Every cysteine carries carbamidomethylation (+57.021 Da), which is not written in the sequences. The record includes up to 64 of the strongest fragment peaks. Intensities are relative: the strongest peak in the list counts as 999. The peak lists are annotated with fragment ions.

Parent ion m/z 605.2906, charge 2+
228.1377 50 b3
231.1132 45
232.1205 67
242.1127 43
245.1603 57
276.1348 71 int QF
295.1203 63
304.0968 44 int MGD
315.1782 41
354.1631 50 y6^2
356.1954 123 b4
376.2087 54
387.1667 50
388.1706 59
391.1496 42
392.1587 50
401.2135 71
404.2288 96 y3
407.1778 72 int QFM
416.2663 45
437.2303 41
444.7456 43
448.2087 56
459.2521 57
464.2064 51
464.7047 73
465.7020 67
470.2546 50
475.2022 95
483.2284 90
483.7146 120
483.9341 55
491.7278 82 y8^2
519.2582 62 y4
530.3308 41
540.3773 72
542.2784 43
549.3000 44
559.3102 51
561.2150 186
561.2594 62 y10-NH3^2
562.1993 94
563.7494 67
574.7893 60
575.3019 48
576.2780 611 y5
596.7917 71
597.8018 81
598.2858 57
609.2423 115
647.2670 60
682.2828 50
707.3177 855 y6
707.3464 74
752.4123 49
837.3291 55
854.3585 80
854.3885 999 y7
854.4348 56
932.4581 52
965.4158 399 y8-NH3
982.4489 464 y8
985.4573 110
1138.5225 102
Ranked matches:
1. AGVQFMGDWAK, very high, 99%
PTMs: none
Calculated mass: 1208.5648 Da
Precursor error: +1.5 ppm
Bond coverage: 6 of 10
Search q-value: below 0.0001
From protein: Probable sugar-binding periplasmic protein (BruAb2_0537, O06875)
Residues: 264-274
Species: Brucella abortus
Neutral mass: 1208.567 Da

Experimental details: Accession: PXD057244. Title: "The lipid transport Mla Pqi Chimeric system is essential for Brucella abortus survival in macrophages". Taxonomy: Brucella abortus. Conditions of this sample: material: cell lysate; extract: Strep-tag affinity pull-down of MpcA (MagStrep XT beads). Digest: trypsin. Note that the instrument was timsTOF Pro.